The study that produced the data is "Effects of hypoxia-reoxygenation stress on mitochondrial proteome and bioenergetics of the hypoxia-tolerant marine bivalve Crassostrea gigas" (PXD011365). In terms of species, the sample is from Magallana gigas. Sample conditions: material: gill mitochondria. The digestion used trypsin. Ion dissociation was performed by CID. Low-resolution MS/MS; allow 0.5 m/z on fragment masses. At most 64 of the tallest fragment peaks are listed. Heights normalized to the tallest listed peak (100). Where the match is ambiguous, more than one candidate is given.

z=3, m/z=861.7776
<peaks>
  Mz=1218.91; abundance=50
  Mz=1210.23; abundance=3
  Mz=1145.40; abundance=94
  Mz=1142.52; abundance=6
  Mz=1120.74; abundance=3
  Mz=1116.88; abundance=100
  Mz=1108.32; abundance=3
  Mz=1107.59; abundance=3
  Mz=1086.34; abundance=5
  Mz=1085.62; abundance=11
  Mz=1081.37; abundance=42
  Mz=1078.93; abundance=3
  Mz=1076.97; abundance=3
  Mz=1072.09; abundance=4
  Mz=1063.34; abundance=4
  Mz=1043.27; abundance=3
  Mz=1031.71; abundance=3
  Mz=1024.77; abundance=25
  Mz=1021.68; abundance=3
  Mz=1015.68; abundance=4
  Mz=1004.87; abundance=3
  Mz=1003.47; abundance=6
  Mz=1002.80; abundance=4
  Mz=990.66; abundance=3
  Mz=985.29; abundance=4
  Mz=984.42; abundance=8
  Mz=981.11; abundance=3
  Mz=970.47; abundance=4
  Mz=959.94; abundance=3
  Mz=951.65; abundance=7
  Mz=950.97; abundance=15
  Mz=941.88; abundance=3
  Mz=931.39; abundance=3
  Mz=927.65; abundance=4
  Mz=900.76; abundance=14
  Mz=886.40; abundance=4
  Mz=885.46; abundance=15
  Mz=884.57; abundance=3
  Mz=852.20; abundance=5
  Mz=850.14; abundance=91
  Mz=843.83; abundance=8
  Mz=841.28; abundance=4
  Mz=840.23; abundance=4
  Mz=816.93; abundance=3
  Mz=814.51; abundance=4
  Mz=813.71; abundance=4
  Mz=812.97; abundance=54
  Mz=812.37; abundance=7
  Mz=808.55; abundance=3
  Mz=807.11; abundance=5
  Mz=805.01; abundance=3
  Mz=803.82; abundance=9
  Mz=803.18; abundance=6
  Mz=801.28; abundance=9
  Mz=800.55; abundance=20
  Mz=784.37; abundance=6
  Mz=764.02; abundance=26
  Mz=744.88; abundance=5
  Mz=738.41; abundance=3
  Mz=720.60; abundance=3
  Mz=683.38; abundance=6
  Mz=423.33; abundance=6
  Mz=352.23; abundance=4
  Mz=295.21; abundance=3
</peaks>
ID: DGQITEATDAKLKEVVTTFLAGFE
How sure: 99%
Competing matches: none
Modifications: none
Chemical formula: C115H183N27O40
Precursor error: -0.2 ppm
Bonds covered: 13 of 23
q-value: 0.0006
Observed mass: 2582.311 Da
Assignments: 1116.88 is b21(2+) | 1145.40 is b22(2+) | 850.14 is b16(2+) | 812.97 is b23(3+) | 1218.91 is b23(2+) | 1081.37 is b20(2+) | 764.02 is b22(3+) | 1024.77 is b19(2+) | 800.55 is b15(2+) | 885.46 is y8 | 950.97 is b18(2+) | 900.76 is b17(2+) | 1085.62 is y20(2+) | 984.42 is b10-H2O or y9 | 423.33 is y4 | 784.37 is y7 | 683.38 is y6 | 352.23 is y3 | 886.40 is y8+i | 970.47 is y18(2+) | 884.57 is y16(2+) | 295.21 is y2 | 931.39 is b9